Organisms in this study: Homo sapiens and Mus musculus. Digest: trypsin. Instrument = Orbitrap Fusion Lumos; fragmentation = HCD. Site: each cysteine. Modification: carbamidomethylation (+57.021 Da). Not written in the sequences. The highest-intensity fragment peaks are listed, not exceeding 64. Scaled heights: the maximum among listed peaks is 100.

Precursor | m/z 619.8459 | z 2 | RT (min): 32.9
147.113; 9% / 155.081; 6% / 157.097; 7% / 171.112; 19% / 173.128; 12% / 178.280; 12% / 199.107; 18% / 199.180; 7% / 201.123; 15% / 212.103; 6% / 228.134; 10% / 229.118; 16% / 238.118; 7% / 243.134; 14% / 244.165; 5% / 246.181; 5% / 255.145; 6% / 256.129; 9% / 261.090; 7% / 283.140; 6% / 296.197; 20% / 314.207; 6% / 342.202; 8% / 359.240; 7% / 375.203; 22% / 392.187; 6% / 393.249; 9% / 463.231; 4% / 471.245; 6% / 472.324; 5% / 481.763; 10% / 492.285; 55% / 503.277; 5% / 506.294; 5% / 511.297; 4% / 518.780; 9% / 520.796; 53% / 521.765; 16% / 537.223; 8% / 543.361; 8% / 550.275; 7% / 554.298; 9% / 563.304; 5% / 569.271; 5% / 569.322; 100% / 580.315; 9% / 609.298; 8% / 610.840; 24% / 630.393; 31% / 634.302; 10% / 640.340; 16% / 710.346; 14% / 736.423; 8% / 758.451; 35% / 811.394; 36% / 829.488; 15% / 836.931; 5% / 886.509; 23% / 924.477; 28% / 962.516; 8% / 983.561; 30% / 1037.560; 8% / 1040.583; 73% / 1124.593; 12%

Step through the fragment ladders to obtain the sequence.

The 2+ precursor at m/z 619.8459 corresponds to a neutral mass of 1237.677 Da.

In the y series, reading runs from the C-terminus and begins at water plus a proton (19.018):
y(n) 359.240: +340.222 = a gap (residues unknown)
y(n) 472.324: +113.084 = L/I
y(n) 543.361: +71.037 = A
y(n) 630.393: +87.032 = S
y(n) 758.451: +128.058 = Q
y(n) 829.488: +71.037 = A
y(n) 886.509: +57.021 = G
y(n) 983.561: +97.052 = P
y(n) 1040.583: +57.022 = G
Delta (MH+ - last y): 198.10 = possibly P + T (order not shown)

Starting from a proton (1.007), the b series reads from the N-terminus:
b2 199.107: +198.100 = possibly P + T (order not shown)
b3 256.129: +57.022 = G
b(n) 609.298: +353.169 = a gap (residues unknown)

Together the steps give [198.100 Da]GPGAQSAL[340.222 Da], with each open stretch written as its mass. Any L could be I.

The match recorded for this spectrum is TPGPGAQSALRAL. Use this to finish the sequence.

The gap of 198.100 is TP, calculated 198.100.
The gap of 340.222 is RAL, calculated 340.222.
Calculated mass 1237.678 Da; observed 1237.677 Da.

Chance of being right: 99%
Peaks accounted for: y_3 +RAL 359.240, y_4 +L 472.324, y_5 +A 543.361, y_6 +S 630.393, y_7 +Q 758.451, y_8 +A 829.488, y_9 +G 886.509, y_10 +P 983.561, y_10^2+ 492.285, y_11 +G 1040.583, y_11^2+ 520.796, y_12^2+ +P 569.322, b_2 +TP 199.107, b_3 +G 256.129, b_7 609.298, b_11^2+ 518.780, b_12^2+ +A 554.298, b_3-H2O 238.118, b_6-H2O 463.231, a_2 171.112, a_3 228.134, parent-H2O^2+ 610.840, int(PG) 155.081, int(GPG) 212.103, int(GPGA) 283.140